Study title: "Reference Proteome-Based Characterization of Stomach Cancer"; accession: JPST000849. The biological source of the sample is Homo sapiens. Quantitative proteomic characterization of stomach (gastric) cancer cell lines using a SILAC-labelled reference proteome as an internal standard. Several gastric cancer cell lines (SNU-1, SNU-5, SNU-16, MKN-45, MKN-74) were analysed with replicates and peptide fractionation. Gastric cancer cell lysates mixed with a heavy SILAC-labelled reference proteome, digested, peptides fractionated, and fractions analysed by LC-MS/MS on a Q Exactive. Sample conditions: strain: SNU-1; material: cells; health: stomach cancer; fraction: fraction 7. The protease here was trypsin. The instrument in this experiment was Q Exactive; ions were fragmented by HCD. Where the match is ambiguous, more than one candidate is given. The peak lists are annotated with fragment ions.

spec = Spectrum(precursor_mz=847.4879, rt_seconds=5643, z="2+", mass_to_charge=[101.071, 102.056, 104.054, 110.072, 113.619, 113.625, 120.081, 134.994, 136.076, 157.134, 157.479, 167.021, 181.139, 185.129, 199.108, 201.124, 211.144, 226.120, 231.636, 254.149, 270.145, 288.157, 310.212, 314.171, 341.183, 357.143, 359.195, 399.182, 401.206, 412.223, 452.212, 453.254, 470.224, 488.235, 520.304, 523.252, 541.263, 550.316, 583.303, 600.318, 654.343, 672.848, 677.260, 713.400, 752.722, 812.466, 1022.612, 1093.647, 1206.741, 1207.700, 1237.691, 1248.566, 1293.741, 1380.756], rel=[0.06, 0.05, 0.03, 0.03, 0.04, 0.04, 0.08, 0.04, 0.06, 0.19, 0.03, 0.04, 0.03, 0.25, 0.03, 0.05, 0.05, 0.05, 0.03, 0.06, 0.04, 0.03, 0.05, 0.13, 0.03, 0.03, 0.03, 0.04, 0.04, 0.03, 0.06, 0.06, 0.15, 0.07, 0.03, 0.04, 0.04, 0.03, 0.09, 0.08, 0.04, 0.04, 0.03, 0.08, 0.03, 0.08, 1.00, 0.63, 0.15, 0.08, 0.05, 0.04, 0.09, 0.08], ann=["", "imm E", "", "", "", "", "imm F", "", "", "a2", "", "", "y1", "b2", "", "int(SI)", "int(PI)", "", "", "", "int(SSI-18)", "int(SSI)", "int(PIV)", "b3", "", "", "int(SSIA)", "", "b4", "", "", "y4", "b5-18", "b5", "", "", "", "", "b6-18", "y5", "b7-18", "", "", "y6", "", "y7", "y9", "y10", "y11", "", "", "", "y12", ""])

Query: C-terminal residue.
R, arginine.

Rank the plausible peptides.
ALESSIAPIVIFASNR(+6)
Match confidence: high

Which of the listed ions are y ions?
y1, y4, y5, y6, y7, y9, y10, y11 and y12.